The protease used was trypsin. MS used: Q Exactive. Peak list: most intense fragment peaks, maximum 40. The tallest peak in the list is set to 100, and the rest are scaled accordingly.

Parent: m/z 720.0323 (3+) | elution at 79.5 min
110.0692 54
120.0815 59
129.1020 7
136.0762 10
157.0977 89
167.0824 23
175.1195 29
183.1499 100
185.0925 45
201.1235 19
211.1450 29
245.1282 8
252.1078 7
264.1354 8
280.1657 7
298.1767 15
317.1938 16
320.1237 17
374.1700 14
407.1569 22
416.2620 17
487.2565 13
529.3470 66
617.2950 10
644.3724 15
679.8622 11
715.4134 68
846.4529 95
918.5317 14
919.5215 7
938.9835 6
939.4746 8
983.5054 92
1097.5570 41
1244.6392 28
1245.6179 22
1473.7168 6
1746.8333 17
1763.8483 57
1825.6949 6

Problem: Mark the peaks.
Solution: 175.1195 = y1 +R, 317.1938 = y3 +AA, 416.2620 = y4 +V, 529.3470 = y5 +I, 644.3724 = y6 +D, 715.4134 = y7 +A, 846.4529 = y8 +M, 983.5054 = y9 +H, 1097.5570 = y10 +N, 1244.6392 = y11 +F, 1763.8483 = y16, 938.9835 = y17++ +L, 185.0925 = b2 +PS, 1746.8333 = y16-NH3, 167.0824 = b2-H2O, 264.1354 = b3-H2O, 157.0977 = a2, 183.1499 = int. PL-CO, 201.1235 = int. LS, 211.1450 = int. PL, 252.1078 = int. NH, 280.1657 = int. SPL-H2O, 298.1767 = int. SPL, 320.1237 = int. GFD, 407.1569 = int. SGFD, 617.2950 = int. PLSGFD, 110.0692 = imm H, 120.0815 = imm F

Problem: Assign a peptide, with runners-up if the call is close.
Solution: PSPLSGFDLFNHMADIVAAR (99%)

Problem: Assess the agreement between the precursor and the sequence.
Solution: Computed m/z 720.0298, giving +3.4 ppm error.

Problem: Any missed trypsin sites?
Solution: Zero.

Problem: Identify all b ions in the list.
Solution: b2.

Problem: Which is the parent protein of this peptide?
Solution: 2-hydroxyacyl-CoA dehydratase subunit D (fldB, A0A0B7GS50, Treponema phagedenis), residues 219 to 238; number of other genes with the same peptide: 1.